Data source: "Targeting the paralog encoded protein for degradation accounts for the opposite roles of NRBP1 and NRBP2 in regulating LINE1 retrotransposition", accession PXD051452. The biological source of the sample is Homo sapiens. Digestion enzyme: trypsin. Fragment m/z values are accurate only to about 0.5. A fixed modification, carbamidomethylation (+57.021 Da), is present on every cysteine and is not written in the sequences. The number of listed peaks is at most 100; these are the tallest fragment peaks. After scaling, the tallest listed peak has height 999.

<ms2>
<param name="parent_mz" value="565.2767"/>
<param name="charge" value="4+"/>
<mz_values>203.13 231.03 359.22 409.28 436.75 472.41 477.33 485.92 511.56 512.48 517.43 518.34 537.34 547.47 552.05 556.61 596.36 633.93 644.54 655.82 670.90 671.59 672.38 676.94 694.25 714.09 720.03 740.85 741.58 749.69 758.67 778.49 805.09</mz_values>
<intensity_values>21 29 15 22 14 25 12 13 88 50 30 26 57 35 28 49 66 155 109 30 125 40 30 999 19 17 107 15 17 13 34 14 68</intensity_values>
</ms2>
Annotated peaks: 203.13 is a2, 231.03 is b2, 409.28 is y3, 537.34 is y4, 633.93 is y16³⁺, 644.54 is y11²⁺, 670.90 is y17-H2O³⁺, 676.94 is y17³⁺, 720.03 is y18³⁺, 758.67 is y13²⁺, 805.09 is b14²⁺
Peptide call: TEELNREVAGHTE(me)QLQM(ox)SR
Estimated confidence: 0.80
Not ruled out: -
Precursor neutral mass: 2257.078 Da